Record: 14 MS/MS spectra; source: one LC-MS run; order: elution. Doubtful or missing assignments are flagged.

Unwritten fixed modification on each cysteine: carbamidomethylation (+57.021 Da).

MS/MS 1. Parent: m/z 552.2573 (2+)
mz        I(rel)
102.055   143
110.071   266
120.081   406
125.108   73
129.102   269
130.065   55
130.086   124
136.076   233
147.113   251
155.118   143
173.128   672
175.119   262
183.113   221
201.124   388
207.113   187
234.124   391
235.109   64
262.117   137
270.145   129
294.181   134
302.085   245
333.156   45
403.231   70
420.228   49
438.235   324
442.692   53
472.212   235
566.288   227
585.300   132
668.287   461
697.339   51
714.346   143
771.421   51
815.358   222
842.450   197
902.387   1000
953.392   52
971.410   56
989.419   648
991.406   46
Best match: LSSFDDGSFK isolated at M+1 (confidence 99%)
Formula: C49H71N11O18 | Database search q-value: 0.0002 | Precursor neutral mass: 1102.500 Da (M+1 peak)
Peak labels: 147.113 [y1 +K] | 294.181 [y2 +F] | 438.235 [y4 +GS] | 668.287 [y6 +DD] | 815.358 [y7 +F] | 902.387 [y8 +S] | 989.419 [y9 +S] | 201.124 [b2 +LS] | 129.102 [y1-18] | 130.086 [y1-17] | 420.228 [y4-18] | 442.692 [y8-18^2] | 971.410 [y9-18] | 183.113 [b2-18] | 270.145 [b3-18] | 173.128 [a2] | 207.113 [internal SF-28] | 235.109 [internal SF] | 120.081 [imm(F)]

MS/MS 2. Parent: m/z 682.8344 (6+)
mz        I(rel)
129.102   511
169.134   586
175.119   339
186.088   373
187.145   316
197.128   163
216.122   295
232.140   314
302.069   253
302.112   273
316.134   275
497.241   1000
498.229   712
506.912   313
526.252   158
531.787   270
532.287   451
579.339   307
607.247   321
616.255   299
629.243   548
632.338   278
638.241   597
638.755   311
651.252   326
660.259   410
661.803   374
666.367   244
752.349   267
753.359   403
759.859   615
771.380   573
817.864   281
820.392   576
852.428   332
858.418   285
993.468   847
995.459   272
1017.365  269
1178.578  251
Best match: TLSKYEEM[+15.9949]NKPSAPLTSHEPAMIPVAEEPDDSPIHGR isolated at M+2 (confidence 30%); TLSKYEEMNKPSAPLTSHEPAM[+15.9949]IPVAEEPDDSPIHGR isolated at M+2 (confidence 25%)
Same sequence; the site is what is uncertain.
Precursor neutral mass: 4090.963 Da (M+2 peak)
Peak labels (top candidate): 175.119 [y1 +R] | 232.140 [y2 +G] | 579.339 [y5 +PIH] | 666.367 [y6 +S] | 993.468 [y9 +PDD] | 497.241 [y9^2] | 661.803 [y12^2 +AEE] | 759.859 [y14^2 +PV] | 506.912 [y14^3] | 820.392 [b22^3] | 197.128 [b2-18] | 187.145 [a2] | 526.252 [internal PVAEE]

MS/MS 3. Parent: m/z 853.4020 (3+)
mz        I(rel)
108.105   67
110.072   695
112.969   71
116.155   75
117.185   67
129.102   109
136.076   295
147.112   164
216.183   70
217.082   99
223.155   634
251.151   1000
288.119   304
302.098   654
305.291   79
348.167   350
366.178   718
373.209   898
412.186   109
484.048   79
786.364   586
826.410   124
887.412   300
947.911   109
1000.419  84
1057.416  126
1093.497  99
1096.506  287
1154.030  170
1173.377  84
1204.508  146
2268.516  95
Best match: HLDPSIYLMNDENKTPSNDPEK isolated at M+1 (confidence 90%)
Formula: C109H169N29O40S | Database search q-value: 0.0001 | Precursor neutral mass: 2557.184 Da (M+1 peak)
Peak labels: 147.112 [y1 +K] | 373.209 [y3 +PE] | 786.364 [y7] | 887.412 [y8 +T] | 1096.506 [y19^2] | 1154.030 [y20^2 +D] | 251.151 [b2 +HL] | 366.178 [b3 +D] | 826.410 [b7] | 129.102 [y1-18] | 348.167 [b3-18] | 223.155 [a2] | 110.072 [imm(H)] | 136.076 [imm(Y)]

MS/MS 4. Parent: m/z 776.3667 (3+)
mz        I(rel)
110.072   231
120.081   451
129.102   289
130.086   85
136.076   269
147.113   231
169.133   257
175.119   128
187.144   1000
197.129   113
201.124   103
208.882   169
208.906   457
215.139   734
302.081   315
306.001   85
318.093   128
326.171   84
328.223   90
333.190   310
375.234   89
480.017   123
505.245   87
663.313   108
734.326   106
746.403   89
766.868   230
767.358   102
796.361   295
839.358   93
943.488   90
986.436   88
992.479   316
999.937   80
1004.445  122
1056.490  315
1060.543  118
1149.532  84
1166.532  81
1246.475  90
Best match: TLLM[+15.9949]GAEHQYSSPVYQGDWK isolated at M+1 (confidence 90%)
Formula: C104H152N26O33S | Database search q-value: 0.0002 | Precursor neutral mass: 2326.078 Da (M+1 peak)
Peak labels: 147.113 [y1 +K] | 333.190 [y2 +W] | 505.245 [y4 +GD] | 796.361 [y6 +YQ] | 992.479 [y8 +PV] | 1166.532 [y10 +SS] | 999.937 [y17^2] | 1056.490 [y18^2 +L] | 215.139 [b2 +TL] | 328.223 [b3 +L] | 129.102 [y1-18] | 130.086 [y1-17] | 1149.532 [y10-17] | 197.129 [b2-18] | 187.144 [a2] | 110.072 [imm(H)] | 136.076 [imm(Y)]

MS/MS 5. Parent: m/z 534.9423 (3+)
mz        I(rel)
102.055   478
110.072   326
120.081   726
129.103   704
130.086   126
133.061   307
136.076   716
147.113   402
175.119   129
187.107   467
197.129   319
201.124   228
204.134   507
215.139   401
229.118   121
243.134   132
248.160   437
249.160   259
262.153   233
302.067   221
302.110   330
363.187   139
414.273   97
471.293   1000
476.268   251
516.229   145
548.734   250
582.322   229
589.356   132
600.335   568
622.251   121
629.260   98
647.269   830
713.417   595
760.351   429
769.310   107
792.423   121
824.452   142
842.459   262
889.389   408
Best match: KEEEMIELEGPLGK isolated at M+1 (confidence 99%)
Formula: C69H116N16O25S | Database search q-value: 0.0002 | Precursor neutral mass: 1601.805 Da (M+1 peak)
Peak labels: 147.113 [y1 +K] | 204.134 [y2 +G] | 414.273 [y4 +PL] | 471.293 [y5 +G] | 600.335 [y6 +E] | 713.417 [y7 +L] | 842.459 [y8 +E] | 516.229 [b4] | 647.269 [b5 +M] | 760.351 [b6 +I] | 889.389 [b7 +E] | 129.103 [y1-18] | 130.086 [y1-17] | 187.107 [y2-17] | 582.322 [y6-18] | 824.452 [y8-18] | 629.260 [b5-18] | 215.139 [internal IE-28] | 243.134 [internal IE] | 102.055 [imm(E)]

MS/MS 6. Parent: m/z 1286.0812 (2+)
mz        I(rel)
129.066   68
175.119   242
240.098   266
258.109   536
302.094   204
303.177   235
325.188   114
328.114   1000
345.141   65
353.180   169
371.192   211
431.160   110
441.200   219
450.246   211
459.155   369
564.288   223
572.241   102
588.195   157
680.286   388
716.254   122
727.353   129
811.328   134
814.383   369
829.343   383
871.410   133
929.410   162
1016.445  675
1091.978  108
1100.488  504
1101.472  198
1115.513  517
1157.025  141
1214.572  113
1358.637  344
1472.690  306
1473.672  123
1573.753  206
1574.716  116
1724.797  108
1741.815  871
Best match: EQLPDDMPATNGSVVSDSYNFQR isolated at M+1 (confidence 99%)
Formula: C108H164N30O41S | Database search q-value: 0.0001 | Precursor neutral mass: 2570.148 Da (M+1 peak)
Peak labels: 175.119 [y1 +R] | 303.177 [y2 +Q] | 450.246 [y3 +F] | 564.288 [y4 +N] | 727.353 [y5 +Y] | 814.383 [y6 +S] | 929.410 [y7 +D] | 1016.445 [y8 +S] | 1115.513 [y9 +V] | 1214.572 [y10 +V] | 1358.637 [y12 +GS] | 1472.690 [y13 +N] | 1741.815 [y16 +PAT] | 871.410 [y16^2] | 1100.488 [y20^2] | 1157.025 [y21^2 +L] | 258.109 [b2 +EQ] | 371.192 [b3 +L] | 829.343 [b7] | 1724.797 [y16-17] | 1091.978 [y20-17^2] | 240.098 [b2-18] | 353.180 [b3-18] | 680.286 [b6-18] | 811.328 [b7-18] | 328.114 [internal PDD] | 441.200 [internal LPDD] | 459.155 [internal PDDM]

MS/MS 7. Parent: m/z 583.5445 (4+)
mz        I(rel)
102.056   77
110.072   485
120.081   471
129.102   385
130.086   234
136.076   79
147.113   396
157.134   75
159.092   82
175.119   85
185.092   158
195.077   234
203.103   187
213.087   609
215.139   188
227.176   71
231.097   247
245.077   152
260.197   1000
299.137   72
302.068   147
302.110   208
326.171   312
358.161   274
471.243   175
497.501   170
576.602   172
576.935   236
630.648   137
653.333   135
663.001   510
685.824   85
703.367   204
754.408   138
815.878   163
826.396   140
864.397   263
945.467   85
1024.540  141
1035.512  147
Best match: ETLPPSNWPFHGNVHLEDLK isolated at M+1 (confidence 90%)
Formula: C107H156N28O31 | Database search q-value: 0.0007 | Precursor neutral mass: 2330.149 Da (M+1 peak)
Peak labels: 147.113 [y1 +K] | 260.197 [y2 +L] | 754.408 [y6] | 1024.540 [y9 +GNV] | 703.367 [y12^2 +PFH] | 945.467 [y16^2] | 630.648 [y16^3] | 663.001 [y17^3 +P] | 497.501 [y17^4] | 231.097 [b2 +ET] | 129.102 [y1-18] | 130.086 [y1-17] | 213.087 [b2-18] | 326.171 [b3-18] | 102.056 [a1] | 203.103 [a2] | 185.092 [internal PS] | 215.139 [internal TL] | 245.077 [internal ED] | 299.137 [internal PSN] | 358.161 [internal LED] | 471.243 [internal LEDL] | 110.072 [imm(H)] | 120.081 [imm(F)] | 159.092 [imm(W)]

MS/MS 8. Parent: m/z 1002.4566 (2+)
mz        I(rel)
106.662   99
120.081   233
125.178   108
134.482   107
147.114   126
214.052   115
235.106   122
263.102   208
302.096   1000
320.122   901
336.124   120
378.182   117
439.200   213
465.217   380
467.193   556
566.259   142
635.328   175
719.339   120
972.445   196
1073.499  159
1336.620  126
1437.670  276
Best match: DFGFVTFDTHEAAVSCAK isolated at M+2 (confidence 99%)
Formula: C89H128N22O29S | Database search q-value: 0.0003 | Precursor neutral mass: 2002.899 Da (M+2 peak)
Peak labels: 147.114 [y1 +K] | 378.182 [y3 +CA] | 465.217 [y4 +S] | 635.328 [y6 +AV] | 972.445 [y9 +HEA] | 1073.499 [y10 +T] | 263.102 [b2 +DF] | 320.122 [b3 +G] | 467.193 [b4 +F] | 566.259 [b5 +V] | 235.106 [a2] | 439.200 [a4] | 120.081 [imm(F)]

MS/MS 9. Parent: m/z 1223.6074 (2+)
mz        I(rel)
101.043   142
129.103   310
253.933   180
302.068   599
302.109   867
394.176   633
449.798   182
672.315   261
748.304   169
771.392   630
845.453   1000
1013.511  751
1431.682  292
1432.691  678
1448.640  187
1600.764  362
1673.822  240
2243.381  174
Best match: DLEKADVIEPSWTDPQLICSK isolated at M+2 (confidence 90%)
Formula: C107H170N26O37S | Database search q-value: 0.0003 | Precursor neutral mass: 2445.200 Da (M+2 peak)
Peak labels: 394.176 [y3 +CSK] | 845.453 [y7] | 1431.682 [y12] | 1673.822 [y14 +IE] | 672.315 [b6] | 771.392 [b7 +V] | 1013.511 [b9 +IE] | 129.103 [y1-18] | 1432.691 [y12 M+1]

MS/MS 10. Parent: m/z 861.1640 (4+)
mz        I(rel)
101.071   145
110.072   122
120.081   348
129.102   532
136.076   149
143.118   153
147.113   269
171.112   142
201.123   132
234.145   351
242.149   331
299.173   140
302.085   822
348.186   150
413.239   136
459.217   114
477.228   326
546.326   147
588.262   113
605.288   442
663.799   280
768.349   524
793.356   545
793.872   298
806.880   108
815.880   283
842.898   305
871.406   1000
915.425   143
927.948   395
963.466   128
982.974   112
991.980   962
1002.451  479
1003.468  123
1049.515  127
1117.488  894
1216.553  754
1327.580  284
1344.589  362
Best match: LTKPM[+15.9949]SHDGGSIETDVGLAGIQVDSFYQENSK isolated at M+2 (confidence 70%); LTKPM[+15.9949]SHDGGSIETDVGLAGIQ[+0.9840]VDSFYQENSK isolated at M+1 (confidence 25%)
Either deamidation, or the instrument picked a heavier isotope.
Precursor neutral mass: 3440.627 Da (M+2 peak)
Peak labels (top candidate): 147.113 [y1 +K] | 234.145 [y2 +S] | 348.186 [y3 +N] | 477.228 [y4 +E] | 605.288 [y5 +Q] | 768.349 [y6 +Y] | 915.425 [y7 +F] | 1002.451 [y8 +S] | 1117.488 [y9 +D] | 1216.553 [y10 +V] | 1344.589 [y11 +Q] | 793.356 [b15^2] | 842.898 [b16^2 +V] | 871.406 [b17^2 +G] | 927.948 [b18^2 +L] | 963.466 [b19^2 +A] | 991.980 [b20^2 +G] | 129.102 [y1-18] | 459.217 [y4-18] | 588.262 [y5-17] | 1327.580 [y11-17] | 663.799 [y11-18^2] | 982.974 [b20-18^2] | 143.118 [internal GL-28] | 171.112 [internal GL] | 201.123 [internal SI] | 242.149 [internal IQ] | 299.173 [internal GIQ] | 101.071 [imm(Q)] | 110.072 [imm(H)] | 120.081 [imm(F)] | 136.076 [imm(Y)]

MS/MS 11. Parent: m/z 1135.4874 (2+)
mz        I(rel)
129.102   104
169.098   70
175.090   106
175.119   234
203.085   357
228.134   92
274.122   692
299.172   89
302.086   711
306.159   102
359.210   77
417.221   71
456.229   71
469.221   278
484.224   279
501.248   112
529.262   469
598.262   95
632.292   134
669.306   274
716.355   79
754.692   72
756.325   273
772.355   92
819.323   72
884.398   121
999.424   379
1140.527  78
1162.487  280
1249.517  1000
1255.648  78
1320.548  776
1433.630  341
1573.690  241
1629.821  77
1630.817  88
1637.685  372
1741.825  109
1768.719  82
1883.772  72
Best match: AMALNMGM[+15.9949]LASYDQSAEYMR isolated at M+1 (confidence 99%)
Formula: C94H149N25O32S4 | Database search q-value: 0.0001 | Precursor neutral mass: 2268.960 Da (M+1 peak)
Peak labels: 175.119 [y1 +R] | 306.159 [y2 +M] | 469.221 [y3 +Y] | 598.262 [y4 +E] | 669.306 [y5 +A] | 756.325 [y6 +S] | 884.398 [y7 +Q] | 999.424 [y8 +D] | 1162.487 [y9 +Y] | 1249.517 [y10 +S] | 1320.548 [y11 +A] | 1433.630 [y12 +L] | 1637.685 [y14 +GM[+15.9949]] | 1768.719 [y15 +M] | 203.085 [b2 +AM] | 274.122 [b3 +A] | 501.248 [b5 +LN] | 632.292 [b6 +M] | 1573.690 [y14-64] | 484.224 [b5-17] | 819.323 [b8-17] | 175.090 [a2] | 228.134 [internal LN] | 299.172 [internal ALN]

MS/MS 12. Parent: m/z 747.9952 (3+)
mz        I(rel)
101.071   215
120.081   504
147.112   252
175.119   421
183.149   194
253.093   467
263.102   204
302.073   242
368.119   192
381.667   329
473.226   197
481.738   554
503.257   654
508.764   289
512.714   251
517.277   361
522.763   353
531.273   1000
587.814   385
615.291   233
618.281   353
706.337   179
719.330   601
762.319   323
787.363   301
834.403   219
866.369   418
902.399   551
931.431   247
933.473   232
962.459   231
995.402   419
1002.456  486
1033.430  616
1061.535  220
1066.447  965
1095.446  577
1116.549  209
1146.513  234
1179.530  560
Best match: HVYTNM[+15.9949]FDALMDSTYSAMK isolated at M+1 (confidence 90%)
Formula: C97H145N23O32S3 | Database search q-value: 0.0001 | Precursor neutral mass: 2240.964 Da (M+1 peak)
Peak labels: 147.112 [y1 +K] | 787.363 [y7] | 902.399 [y8 +D] | 1033.430 [y9 +M] | 1146.513 [y10 +L] | 615.291 [b5] | 762.319 [b6 +M[+15.9949]] | 381.667 [b6^2] | 512.714 [b8^2 +FD] | 1095.446 [b9 +A] | 120.081 [imm(F)]

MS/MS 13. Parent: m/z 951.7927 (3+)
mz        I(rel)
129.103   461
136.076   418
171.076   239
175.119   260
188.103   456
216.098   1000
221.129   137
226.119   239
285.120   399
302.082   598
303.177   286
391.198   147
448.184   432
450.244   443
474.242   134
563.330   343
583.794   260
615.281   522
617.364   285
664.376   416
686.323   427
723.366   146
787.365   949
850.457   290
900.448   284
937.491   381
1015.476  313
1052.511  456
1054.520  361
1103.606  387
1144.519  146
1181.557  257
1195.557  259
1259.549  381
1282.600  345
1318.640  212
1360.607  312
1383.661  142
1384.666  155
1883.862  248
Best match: DKFLIQSTAVSAETTDEDITASM[+15.9949]FSK isolated at M+2 (confidence 90%)
Formula: C122H195N29O47S | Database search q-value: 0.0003 | Precursor neutral mass: 2852.356 Da (M+2 peak)
Peak labels: 615.281 [y5] | 686.323 [y6 +A] | 787.365 [y7 +T] | 900.448 [y8 +I] | 1015.476 [y9 +D] | 1144.519 [y10 +E] | 1259.549 [y11 +D] | 1360.607 [y12 +T] | 391.198 [b3 +DKF] | 617.364 [b5 +LI] | 1103.606 [b10] | 129.103 [y1-18] | 723.366 [y7-64] | 226.119 [b2-18]

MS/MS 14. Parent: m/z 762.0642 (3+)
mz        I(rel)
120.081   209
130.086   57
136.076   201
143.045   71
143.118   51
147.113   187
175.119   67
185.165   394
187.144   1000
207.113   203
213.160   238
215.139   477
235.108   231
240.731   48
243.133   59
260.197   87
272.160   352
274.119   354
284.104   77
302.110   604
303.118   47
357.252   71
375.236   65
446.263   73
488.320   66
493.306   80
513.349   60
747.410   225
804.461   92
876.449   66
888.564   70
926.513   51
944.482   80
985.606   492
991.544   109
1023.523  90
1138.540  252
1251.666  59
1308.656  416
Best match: DWMDLSLNHSVPSSLLILSR isolated at M+1 (confidence 85%); DWMDLSLN[+0.9840]HSVPSSLLILSR (confidence 5%)
Either deamidation, or the instrument picked a heavier isotope.
Formula: C101H163N27O31S | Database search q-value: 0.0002 | Precursor neutral mass: 2283.171 Da (M+1 peak)
Peak labels (top candidate): 175.119 [y1 +R] | 375.236 [y3 +LS] | 488.320 [y4 +I] | 985.606 [y9] | 493.306 [y9^2] | 991.544 [y18^2] | 284.104 [b2-18] | 274.119 [a2]

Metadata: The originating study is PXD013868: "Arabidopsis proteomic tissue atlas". The sample originates from Arabidopsis thaliana. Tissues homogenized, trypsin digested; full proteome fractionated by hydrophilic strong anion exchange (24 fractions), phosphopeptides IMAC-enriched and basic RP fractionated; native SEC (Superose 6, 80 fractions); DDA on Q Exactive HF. Conditions of this sample: strain: Columbia-0; genotype: wild type. Peptides were produced with trypsin as the protease. Measured on Q Exactive HF (HCD).